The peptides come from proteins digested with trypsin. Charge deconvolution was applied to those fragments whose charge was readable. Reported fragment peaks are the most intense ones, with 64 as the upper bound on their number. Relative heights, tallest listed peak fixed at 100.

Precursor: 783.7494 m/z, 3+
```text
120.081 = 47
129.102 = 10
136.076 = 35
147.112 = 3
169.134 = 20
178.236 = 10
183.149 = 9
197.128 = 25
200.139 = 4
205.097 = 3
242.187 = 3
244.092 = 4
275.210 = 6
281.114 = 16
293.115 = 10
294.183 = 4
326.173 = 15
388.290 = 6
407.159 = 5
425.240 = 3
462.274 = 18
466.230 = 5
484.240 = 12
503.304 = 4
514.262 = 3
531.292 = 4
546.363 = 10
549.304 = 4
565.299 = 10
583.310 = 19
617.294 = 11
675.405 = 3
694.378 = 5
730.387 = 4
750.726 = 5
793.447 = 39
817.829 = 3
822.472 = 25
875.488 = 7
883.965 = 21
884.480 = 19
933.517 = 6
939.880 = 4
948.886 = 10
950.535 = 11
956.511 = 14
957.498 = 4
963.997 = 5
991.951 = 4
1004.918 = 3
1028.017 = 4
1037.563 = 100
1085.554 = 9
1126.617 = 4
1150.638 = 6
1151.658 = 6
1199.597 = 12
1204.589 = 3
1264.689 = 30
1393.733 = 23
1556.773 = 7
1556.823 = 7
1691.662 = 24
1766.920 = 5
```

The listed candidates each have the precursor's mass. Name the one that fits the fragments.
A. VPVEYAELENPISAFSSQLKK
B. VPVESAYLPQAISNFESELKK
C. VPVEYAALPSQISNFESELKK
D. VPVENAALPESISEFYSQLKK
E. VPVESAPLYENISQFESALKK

Result: E, VPVESAPLYENISQFESALKK. Counting the matched b and y ions gives 5 for A, 10 for B, 6 for C, 6 for D and 20 for E.

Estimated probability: 0.98
Ion assignments:
* 120.081 = imm F
* 129.102 = y1-H2O
* 136.076 = imm Y
* 147.112 = y1
* 169.134 = a2
* 197.128 = b2
* 242.187 = int LK
* 244.092 = int EN
* 275.210 = y2
* 293.115 = int YE
* 326.173 = int PVE
* 388.290 = y3
* 407.159 = int YEN
* 425.240 = b4
* 484.240 = int PVESA
* 546.363 = y5
* 565.299 = b6-H2O
* 583.310 = b6
* 617.294 = int PLYEN
* 675.405 = y6
* 750.726 = y20³⁺
* 793.447 = b8
* 822.472 = y7
* 883.965 = y15²⁺
* 950.535 = y8
* 956.511 = b9
* 1037.563 = y9
* 1085.554 = b10
* 1150.638 = y10
* 1199.597 = b11
* 1264.689 = y11
* 1393.733 = y12
* 1766.920 = y15